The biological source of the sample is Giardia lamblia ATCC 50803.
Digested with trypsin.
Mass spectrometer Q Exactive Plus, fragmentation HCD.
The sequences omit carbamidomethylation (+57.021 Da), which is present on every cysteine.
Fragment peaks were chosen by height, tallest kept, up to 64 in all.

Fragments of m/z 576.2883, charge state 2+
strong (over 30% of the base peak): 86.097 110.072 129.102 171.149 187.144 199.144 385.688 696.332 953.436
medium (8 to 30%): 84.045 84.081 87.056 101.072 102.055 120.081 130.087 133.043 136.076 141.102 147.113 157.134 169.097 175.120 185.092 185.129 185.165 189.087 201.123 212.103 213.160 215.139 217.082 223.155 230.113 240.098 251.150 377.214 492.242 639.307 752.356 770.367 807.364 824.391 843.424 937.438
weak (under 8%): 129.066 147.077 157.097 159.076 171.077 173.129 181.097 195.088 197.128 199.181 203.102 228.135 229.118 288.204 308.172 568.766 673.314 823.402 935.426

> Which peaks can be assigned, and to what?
{"175.12": "y1", "377.21": "y3", "492.24": "y4", "639.31": "y5", "696.33": "y6", "824.39": "y7", "953.44": "y8", "199.14": "b2", "807.36": "y7-NH3", "935.43": "y8-H2O", "171.15": "a2", "84.05": "E-H2O immonium", "101.07": "Q immonium", "102.06": "E immonium", "120.08": "F immonium"}

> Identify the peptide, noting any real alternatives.
VVEQGFDTTR
Estimated confidence: 0.99
Not ruled out: none